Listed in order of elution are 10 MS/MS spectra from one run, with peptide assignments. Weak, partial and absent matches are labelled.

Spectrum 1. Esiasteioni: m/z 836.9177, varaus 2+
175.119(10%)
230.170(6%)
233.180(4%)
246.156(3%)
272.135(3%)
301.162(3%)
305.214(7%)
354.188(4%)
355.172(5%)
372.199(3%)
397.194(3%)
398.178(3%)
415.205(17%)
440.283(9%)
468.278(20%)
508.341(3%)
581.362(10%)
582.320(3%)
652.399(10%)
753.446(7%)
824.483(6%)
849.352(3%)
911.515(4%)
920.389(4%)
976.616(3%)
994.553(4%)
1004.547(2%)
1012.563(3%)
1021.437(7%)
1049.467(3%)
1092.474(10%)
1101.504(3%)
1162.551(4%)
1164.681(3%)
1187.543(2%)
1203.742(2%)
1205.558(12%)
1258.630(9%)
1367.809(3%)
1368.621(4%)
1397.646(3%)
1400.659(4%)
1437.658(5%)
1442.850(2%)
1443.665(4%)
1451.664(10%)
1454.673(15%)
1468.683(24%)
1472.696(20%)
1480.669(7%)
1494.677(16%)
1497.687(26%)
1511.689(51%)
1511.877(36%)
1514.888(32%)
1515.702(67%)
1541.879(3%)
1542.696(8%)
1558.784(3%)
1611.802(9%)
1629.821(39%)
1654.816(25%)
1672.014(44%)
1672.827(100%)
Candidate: not identified
Observed mass: 1671.821 Da

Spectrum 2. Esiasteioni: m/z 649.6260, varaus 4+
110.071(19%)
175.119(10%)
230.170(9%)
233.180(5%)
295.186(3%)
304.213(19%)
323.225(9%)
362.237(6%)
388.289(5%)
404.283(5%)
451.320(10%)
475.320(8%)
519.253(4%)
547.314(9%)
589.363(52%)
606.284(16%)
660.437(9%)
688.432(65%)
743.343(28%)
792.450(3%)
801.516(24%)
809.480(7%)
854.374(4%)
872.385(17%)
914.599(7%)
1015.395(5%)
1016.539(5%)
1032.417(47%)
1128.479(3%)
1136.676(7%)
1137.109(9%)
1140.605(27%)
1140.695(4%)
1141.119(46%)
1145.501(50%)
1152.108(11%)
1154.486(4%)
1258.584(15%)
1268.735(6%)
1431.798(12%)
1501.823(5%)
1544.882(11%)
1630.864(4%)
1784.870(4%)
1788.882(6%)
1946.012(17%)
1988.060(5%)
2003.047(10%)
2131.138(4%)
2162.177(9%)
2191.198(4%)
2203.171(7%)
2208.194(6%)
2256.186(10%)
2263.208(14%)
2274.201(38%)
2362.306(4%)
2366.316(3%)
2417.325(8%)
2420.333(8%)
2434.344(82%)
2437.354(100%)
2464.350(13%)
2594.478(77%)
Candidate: [TMTpro]-VK[TMTpro]EESSYLLESN[Deamidated]RK[TMTpro] (probable)
Formula: C96[13C]21H194N22[15N]6O36
Calculated mass: 2594.4737 Da
Observed mass: 2594.475 Da
Fragment matches: 304.213 y2^2, 1431.798 b7, 1544.882 b8, 451.320 y1, 809.480 y4, 1268.735 b6, 404.283 b1, 1501.823 y10, 1630.864 y11, 792.450 y4-17

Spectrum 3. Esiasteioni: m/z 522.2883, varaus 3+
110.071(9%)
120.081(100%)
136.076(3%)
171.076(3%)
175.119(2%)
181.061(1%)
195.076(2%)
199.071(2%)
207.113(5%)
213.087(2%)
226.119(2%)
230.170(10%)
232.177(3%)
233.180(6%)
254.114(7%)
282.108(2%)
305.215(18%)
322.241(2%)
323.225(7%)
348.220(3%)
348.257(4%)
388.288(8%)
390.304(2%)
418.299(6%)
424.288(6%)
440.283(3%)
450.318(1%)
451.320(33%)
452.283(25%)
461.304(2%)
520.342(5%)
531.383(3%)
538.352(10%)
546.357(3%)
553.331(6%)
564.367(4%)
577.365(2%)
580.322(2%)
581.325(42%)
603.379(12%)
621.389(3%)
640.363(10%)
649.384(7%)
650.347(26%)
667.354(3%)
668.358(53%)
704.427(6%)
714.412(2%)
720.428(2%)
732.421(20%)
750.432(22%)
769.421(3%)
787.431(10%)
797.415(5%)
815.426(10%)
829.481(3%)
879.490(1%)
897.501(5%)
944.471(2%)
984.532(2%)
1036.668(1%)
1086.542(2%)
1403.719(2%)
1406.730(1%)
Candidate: [TMTpro]-FESFET[Dehydrated]SK[TMTpro] (probable) / [TMTpro]-FESFETS[Dehydrated]K[TMTpro] (outside chance)
The doubt is over which residue is modified.
Formula: C60[13C]14H111N11[15N]4O21
Calculated mass: 1563.8430 Da
Observed mass: 1563.843 Da
Fragment matches, assuming the first: 120.081 immonium F, 668.358 b3, 581.325 b2, 451.320 y1, 650.347 b3-18, 452.283 b1, 750.432 y4, 732.421 y4-18, 305.215 whole tag, 603.379 y3-18, 640.363 a3, 538.352 y2, 787.431 a4, 815.426 b4, 424.288 a1, 553.331 a2, 520.342 y2-18, 797.415 b4-18, 897.501 y5, 621.389 y3, 171.076 internal-T[Dehydrated]S, 944.471 b5, 984.532 y6, 213.087 internal-ET[Dehydrated], 195.076 internal-ET[Dehydrated]-18, 879.490 y5-18

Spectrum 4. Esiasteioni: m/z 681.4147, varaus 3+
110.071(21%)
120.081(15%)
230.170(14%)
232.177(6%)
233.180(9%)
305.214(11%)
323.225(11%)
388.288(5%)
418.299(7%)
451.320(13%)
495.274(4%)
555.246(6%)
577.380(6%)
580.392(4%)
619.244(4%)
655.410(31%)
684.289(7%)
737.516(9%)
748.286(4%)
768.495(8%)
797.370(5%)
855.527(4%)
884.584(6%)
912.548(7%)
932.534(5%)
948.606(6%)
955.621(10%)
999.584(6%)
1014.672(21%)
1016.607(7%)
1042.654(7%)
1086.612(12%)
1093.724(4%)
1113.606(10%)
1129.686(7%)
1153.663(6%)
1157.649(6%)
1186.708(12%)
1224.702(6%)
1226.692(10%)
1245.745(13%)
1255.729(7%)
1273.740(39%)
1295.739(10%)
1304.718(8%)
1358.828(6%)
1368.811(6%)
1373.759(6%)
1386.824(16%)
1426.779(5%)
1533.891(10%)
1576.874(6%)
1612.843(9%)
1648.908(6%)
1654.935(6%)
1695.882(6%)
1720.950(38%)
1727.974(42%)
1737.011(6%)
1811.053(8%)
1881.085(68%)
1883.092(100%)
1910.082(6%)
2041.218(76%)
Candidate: [TMTpro]-K[TMTpro]FASSGSIFGK[TMTpro] isolated at M+1 (secure)
Formula: C76[13C]21H156N16[15N]6O24
Calculated mass: 2040.2189 Da
Observed mass: 2041.222 Da (M+1 peak)
Fragment matches: 2041.218 precursor, 1273.740 b7, 655.410 y3, 1386.824 b8, 120.081 immonium F, 1245.745 a7, 451.320 y1, 1086.612 y8, 1186.708 b6, 305.214 whole tag, 955.621 b3, 1533.891 b9, 737.516 b1, 1304.718 y10, 768.495 y4, 1042.654 b4, 1255.729 b7-18, 912.548 y6, 1129.686 b5, 999.584 y7, 1368.811 b8-18, 884.584 b2, 1358.828 a8, 1157.649 y9, 855.527 y5

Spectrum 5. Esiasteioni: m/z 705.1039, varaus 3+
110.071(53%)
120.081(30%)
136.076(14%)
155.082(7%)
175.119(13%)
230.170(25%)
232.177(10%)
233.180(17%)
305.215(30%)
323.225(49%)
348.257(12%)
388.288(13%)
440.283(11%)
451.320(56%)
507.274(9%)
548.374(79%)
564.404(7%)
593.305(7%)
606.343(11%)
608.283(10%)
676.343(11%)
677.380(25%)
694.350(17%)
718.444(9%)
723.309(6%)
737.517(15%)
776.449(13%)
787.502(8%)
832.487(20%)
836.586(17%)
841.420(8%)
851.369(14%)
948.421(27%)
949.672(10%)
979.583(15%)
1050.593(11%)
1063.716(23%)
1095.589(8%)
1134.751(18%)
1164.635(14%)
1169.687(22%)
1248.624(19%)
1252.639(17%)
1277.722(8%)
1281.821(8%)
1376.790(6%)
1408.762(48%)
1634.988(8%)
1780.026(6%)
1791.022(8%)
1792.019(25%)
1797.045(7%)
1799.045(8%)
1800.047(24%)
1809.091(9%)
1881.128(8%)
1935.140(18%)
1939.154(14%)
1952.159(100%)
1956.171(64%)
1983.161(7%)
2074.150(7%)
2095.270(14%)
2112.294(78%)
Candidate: [TMTpro]-K[TMTpro]VINAFND[Dehydrated]GLK[TMTpro] (probable)
Formula: C79[13C]21H164N18[15N]6O24
Calculated mass: 2112.2877 Da
Observed mass: 2112.290 Da
Fragment matches: 451.320 y1, 120.081 immonium F, 305.215 whole tag, 1063.716 b4, 832.487 y5, 1134.751 b5, 836.586 b2, 737.517 b1, 1164.635 y8, 1050.593 y7, 949.672 b3, 718.444 y4, 1277.722 y9, 1281.821 b6, 564.404 y2, 1376.790 y10

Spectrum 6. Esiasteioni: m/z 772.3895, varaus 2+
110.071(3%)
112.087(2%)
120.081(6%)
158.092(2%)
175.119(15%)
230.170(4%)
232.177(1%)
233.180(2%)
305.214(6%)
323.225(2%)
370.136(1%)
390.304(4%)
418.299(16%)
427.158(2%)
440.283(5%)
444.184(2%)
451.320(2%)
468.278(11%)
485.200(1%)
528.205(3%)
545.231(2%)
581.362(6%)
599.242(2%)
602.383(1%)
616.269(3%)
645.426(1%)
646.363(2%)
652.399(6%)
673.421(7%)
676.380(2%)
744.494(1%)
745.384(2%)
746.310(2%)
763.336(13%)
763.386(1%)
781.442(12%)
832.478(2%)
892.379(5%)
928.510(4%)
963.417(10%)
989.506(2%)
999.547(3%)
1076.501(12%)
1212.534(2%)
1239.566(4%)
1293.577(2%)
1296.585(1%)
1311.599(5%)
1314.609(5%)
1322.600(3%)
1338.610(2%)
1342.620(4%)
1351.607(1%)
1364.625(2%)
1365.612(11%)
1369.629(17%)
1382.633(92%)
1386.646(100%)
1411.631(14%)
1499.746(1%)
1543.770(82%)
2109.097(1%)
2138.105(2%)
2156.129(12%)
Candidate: [TMTpro]-YLAEFATGN[Ammonia-loss]DR (favoured)
Observed mass: 1542.764 Da
Fragment matches: 1543.770 precursor, 175.119 y1, 763.336 y7, 781.442 b4, 1076.501 y10, 468.278 b1, 963.417 y9, 581.362 b2, 305.214 whole tag, 652.399 b3, 120.081 immonium F, 440.283 a1, 892.379 y8, 928.510 b5, 999.547 b6, 528.205 y5-17, 616.269 y6, 545.231 y5, 112.087 immonium R-17, 444.184 y4, 158.092 y1-17, 599.242 y6-17, 746.310 y7-17, 427.158 y4-17, 763.386 precursor-18^2, 370.136 y3-17

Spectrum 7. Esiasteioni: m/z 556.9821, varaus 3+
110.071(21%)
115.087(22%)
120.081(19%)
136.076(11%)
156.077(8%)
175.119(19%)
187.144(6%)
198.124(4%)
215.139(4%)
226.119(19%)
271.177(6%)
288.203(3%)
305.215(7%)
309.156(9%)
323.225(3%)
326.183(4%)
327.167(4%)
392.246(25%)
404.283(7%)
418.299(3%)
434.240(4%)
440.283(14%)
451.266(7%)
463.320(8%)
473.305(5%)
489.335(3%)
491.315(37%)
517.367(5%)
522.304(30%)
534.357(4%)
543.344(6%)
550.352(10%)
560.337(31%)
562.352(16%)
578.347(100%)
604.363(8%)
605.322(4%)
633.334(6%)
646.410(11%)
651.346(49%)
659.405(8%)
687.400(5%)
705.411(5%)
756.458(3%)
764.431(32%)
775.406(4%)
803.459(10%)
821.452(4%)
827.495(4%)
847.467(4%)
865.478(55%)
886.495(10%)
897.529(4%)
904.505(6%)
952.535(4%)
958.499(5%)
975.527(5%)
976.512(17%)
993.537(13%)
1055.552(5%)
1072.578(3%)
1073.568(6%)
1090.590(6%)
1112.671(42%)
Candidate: [TMTpro]-SVSPQTLEAYIR isolated at M+1 (secure)
Formula: C68[13C]7H123N17[15N]2O23
Calculated mass: 1666.9215 Da
Observed mass: 1667.924 Da (M+1 peak)
Fragment matches: 578.347 b3, 865.478 y7, 651.346 y5, 491.315 b2, 764.431 y6, 560.337 b3-18, 522.304 y4, 392.246 b1, 175.119 y1, 226.119 internal-PQ, 976.512 y8-17, 993.537 y8, 136.076 immonium Y, 550.352 a3, 886.495 b6-18, 803.459 b5, 309.156 internal-PQT-18, 463.320 a2, 451.266 y3, 305.215 whole tag, 1090.590 y9, 904.505 b6, 187.144 internal-TL-28, 271.177 y2-17, 1073.568 y9-17, 633.334 y5-18, 473.305 b2-18, 975.527 y8-18, 198.124 internal-PQ-28, 215.139 internal-TL, 327.167 internal-PQT, 847.467 y7-18, 434.240 y3-17, 288.203 y2, 1072.578 y9-18

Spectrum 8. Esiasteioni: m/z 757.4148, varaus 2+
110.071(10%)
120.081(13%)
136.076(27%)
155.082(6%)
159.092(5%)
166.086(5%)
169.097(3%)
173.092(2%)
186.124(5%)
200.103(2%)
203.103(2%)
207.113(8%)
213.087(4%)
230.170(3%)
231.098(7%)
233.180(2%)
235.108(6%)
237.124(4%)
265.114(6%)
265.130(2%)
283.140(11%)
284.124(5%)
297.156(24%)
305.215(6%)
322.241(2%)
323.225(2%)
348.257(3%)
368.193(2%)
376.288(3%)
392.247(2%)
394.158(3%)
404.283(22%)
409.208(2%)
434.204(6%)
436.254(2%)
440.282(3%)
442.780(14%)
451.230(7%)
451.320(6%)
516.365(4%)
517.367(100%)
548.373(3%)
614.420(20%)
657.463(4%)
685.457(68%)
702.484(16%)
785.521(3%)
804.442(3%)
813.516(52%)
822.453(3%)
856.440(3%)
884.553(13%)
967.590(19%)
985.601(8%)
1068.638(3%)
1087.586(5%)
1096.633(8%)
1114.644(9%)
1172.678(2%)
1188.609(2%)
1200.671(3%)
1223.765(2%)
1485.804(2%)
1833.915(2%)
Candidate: [TMTpro]-VLPAQATEYAF (secure)
Formula: C65[13C]7H109N13[15N]2O20
Calculated mass: 1512.8149 Da
Observed mass: 1512.815 Da
Peptide ends: one end was not made by the enzyme
Fragment matches: 517.367 b2, 685.457 b4, 813.516 b5, 136.076 immonium Y, 297.156 internal-PAQ, 404.283 b1, 614.420 b3, 967.590 b7-18, 884.553 b6, 120.081 immonium F, 1114.644 b8, 985.601 b7, 1096.633 b8-18, 207.113 internal-YA-28, 231.098 internal-TE, 235.108 internal-YA, 305.215 whole tag, 155.082 internal-AT-18, 166.086 y1, 237.124 y2, 657.463 a4, 213.087 internal-TE-18, 169.097 internal-PA, 376.288 a1, 785.521 a5, 394.158 internal-TEY, 200.103 internal-AQ, 173.092 internal-AT, 368.193 internal-PAQA, 203.103 internal-TE-28

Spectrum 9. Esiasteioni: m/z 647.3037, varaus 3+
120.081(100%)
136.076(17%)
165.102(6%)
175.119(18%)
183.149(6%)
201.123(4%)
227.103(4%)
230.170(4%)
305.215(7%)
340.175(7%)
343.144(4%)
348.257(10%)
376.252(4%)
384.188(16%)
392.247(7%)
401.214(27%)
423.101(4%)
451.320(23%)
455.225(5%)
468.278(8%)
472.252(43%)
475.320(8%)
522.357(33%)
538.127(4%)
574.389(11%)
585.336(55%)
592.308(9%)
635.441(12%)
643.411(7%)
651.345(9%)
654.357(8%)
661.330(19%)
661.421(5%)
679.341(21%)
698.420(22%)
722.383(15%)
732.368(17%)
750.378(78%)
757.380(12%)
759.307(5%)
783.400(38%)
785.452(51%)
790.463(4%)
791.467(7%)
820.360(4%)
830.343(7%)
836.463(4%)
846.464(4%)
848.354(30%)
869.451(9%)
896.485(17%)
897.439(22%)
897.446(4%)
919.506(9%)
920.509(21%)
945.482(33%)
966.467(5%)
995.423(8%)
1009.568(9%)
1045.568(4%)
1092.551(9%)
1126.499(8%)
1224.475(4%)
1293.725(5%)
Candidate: [TMTpro]-SMS[Phospho]SAFC[Carbamidomethyl]SLLAPER (probable)
Formula: C73[13C]7H132N19[15N]2O28PS2
Calculated mass: 1938.8905 Da
Observed mass: 1938.889 Da
Fragment matches: 120.081 immonium F, 750.378 b5-98, 585.336 y5, 785.452 y7, 472.252 y4, 945.482 y8, 848.354 b5, 401.214 y3, 698.420 y6, 679.341 b4-98, 175.119 y1, 384.188 y3-17, 592.308 b3-98, 1092.551 y9, 995.423 b6, 830.343 b5-18, 305.215 whole tag, 392.247 b1, 455.225 y4-17, 759.307 b4-18, 227.103 internal-PE, 897.446 b6-98, 1224.475 b8-18, 820.360 a5, 201.123 internal-SL

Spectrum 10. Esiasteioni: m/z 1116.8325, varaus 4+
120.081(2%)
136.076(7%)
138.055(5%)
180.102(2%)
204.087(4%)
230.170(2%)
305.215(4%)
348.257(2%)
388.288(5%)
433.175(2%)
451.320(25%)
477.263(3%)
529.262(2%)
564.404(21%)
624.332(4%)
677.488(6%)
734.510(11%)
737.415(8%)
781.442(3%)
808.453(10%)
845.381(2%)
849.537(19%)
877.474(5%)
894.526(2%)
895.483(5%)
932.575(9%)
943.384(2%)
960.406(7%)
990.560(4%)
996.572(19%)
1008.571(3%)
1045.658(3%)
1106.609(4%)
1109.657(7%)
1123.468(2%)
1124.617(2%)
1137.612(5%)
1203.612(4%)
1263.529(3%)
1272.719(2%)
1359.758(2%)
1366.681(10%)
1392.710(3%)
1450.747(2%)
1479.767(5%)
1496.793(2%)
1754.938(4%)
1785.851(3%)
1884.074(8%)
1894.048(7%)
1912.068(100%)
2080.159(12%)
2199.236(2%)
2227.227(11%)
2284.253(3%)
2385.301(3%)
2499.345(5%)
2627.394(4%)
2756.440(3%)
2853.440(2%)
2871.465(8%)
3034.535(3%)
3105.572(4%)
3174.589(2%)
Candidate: [TMTpro]-GDFLASLENDIK[TMTpro]PAFGTNQEDYASYIM[Oxidation]N[Deamidated]GIIK[TMTpro] (secure)
Formula: C182[13C]21H314N40[15N]6O63S
Calculated mass: 4463.3028 Da
Observed mass: 4463.301 Da
Fragment matches: 1912.068 b12, 451.320 y1, 564.404 y2, 849.537 y5, 996.572 y6, 2080.159 b14, 2227.227 b15, 734.510 y4, 1366.681 b10, 808.453 b5, 932.575 y6-64, 1884.074 a12, 737.415 b4, 2871.465 b21, 1109.657 y7, 1894.048 b12-18, 136.076 immonium Y, 677.488 y3, 1137.612 b8, 1479.767 b11, 877.474 b6-18, 895.483 b6, 2499.345 b18, 305.215 whole tag, 990.560 b7-18, 2627.394 b19, 624.332 b3, 3105.572 b23, 477.263 b2, 3034.535 b22, 1008.571 b7, 2284.253 b16, 2385.301 b17, 1045.658 y7-64, 2756.440 b20, 1359.758 y9, 2199.236 a15, 3174.589 b24-18, 120.081 immonium F, 1272.719 y8, 433.175 internal-IM[Oxidation]N[Deamidated]G, 2853.440 b21-18

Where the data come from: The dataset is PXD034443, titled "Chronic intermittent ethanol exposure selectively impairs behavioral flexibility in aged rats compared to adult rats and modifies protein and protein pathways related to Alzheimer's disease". The sample was obtained from Rattus norvegicus. Sample conditions: material: hippocampus; time: aged (70 weeks old at start); tmt mix: ethanol gavage and water gavage rats; fraction: 3. Digestion was done with trypsin. Measurements were performed with Q Exactive HF as the instrument.